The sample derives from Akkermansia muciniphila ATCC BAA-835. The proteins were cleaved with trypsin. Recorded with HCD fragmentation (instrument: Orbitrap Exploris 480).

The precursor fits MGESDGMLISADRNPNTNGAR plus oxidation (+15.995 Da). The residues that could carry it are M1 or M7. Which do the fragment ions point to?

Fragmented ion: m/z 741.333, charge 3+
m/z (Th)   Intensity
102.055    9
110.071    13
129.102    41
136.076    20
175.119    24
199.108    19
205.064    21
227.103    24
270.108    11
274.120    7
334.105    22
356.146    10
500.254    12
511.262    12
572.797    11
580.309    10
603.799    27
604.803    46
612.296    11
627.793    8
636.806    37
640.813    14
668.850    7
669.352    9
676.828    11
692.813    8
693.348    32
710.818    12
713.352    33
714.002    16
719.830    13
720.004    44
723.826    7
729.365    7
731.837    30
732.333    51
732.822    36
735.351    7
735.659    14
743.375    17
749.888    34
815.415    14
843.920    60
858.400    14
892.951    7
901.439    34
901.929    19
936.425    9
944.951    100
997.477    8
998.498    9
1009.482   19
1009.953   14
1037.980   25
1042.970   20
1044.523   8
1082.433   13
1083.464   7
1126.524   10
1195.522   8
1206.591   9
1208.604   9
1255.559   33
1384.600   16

Localization to M1 is in line with y16^2 at 843.920, y17^2 at 901.439 and y18^2 at 944.951; localization to M7 is not. The site of modification is M1; the peptide is M(ox)GESDGMLISADRNPNTNGAR.

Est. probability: 90%
Peak annotations:
- 102.055: Imm-E
- 175.119: y1
- 205.064: b2
- 270.108: b3-CH4SO
- 334.105: b3
- 500.254: y9^2
- 627.793: y12-H2O^2
- 636.806: y12^2
- 693.348: y13^2
- 720.004: parent-CH4SO^3
- 729.365: y7
- 735.659: parent-NH3^3
- 749.888: y14^2
- 815.415: y15^2
- 843.920: y16^2
- 901.439: y17^2
- 944.951: y18^2
- 1009.482: y19^2
- 1037.980: y20^2